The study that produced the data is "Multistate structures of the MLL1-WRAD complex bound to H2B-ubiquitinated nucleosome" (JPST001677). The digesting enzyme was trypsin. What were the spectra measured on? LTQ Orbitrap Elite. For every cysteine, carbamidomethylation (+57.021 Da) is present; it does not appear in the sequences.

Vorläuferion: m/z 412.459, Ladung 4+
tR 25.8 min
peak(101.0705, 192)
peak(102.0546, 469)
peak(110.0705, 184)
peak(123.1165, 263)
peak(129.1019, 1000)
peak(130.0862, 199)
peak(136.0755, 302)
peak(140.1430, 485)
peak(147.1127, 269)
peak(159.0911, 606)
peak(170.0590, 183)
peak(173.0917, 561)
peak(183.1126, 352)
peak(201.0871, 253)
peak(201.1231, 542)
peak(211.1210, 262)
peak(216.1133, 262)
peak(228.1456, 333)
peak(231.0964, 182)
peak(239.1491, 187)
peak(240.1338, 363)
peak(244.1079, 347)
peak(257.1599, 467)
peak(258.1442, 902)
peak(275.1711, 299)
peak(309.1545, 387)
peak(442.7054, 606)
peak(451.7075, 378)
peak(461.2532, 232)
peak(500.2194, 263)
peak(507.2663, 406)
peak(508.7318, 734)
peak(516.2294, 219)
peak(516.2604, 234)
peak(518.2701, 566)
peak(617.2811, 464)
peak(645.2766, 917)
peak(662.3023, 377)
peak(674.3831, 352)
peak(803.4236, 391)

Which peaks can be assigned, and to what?
immonium Q 101.0705, immonium E 102.0546, y1-H2O 129.1019, y1-NH3 130.0862, y1 147.1127, immonium W 159.0911, b2-NH3 211.1210, GW-CO internal 216.1133, b2 228.1456, GW internal 244.1079, y2-H2O 257.1599, y2-NH3 258.1442, y2 275.1711, b7-H2O 2+ 442.7054, b7 2+ 451.7075, y3 461.2532, b8-NH3 2+ 500.2194, b8 2+ 508.7318, b4 516.2294, y4 518.2701, a5 617.2811, b5 645.2766

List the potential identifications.
ARQCEKENLGWQK
Assignment confidence: secure, 99%
Other contenders: -

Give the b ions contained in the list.
b2, b4, b5, b7 and b8.